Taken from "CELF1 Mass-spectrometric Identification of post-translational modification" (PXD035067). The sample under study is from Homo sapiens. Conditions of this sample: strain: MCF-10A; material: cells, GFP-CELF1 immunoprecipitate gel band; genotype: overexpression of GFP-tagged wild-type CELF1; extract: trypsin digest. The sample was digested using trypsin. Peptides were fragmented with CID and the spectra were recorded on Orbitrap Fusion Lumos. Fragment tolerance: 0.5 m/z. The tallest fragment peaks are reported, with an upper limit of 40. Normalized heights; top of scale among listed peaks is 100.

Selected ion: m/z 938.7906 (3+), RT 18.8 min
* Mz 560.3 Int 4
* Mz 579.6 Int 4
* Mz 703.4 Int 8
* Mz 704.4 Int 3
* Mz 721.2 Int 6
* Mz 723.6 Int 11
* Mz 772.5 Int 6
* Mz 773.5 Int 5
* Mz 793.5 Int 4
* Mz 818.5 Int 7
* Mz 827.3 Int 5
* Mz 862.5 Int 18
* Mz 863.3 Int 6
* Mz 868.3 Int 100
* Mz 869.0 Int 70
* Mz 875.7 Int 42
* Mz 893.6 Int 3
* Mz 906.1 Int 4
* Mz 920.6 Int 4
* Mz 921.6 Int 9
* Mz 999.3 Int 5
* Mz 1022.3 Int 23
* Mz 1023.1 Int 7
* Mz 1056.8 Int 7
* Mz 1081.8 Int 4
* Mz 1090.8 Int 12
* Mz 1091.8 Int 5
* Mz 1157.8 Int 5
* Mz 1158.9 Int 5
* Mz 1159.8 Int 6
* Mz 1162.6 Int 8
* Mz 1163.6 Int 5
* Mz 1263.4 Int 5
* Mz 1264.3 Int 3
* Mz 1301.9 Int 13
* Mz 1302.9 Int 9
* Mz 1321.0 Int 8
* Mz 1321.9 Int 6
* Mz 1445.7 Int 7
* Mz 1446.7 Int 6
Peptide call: VLPGMHHPIQMKPADSEKN[+0.9840]NAVEDR [about even]; alternatively VLPGMHHPIQMKPADSEKNN[+0.9840]AVEDR [less likely]
These differ only in where the modification sits.
From protein: CUGBP Elav-like family member 1 (CELF1, Q92879); Taxon: Homo sapiens
Peaks accounted for, taking the likeliest candidate: 703.4 -> y6, 704.4 -> y6 isotope, 723.6 -> y13 2+, 772.5 -> b7, 818.5 -> y7, 868.3 -> y23 3+, 999.3 -> b18 2+, 1022.3 -> y18 2+, 1056.8 -> b19 2+, 1090.8 -> y19 2+, 1162.6 -> y10, 1163.6 -> y10 isotope, 1263.4 -> b23 2+, 1301.9 -> y23 2+, 1321.0 -> b24 2+, 1445.7 -> y13, 1446.7 -> y13 isotope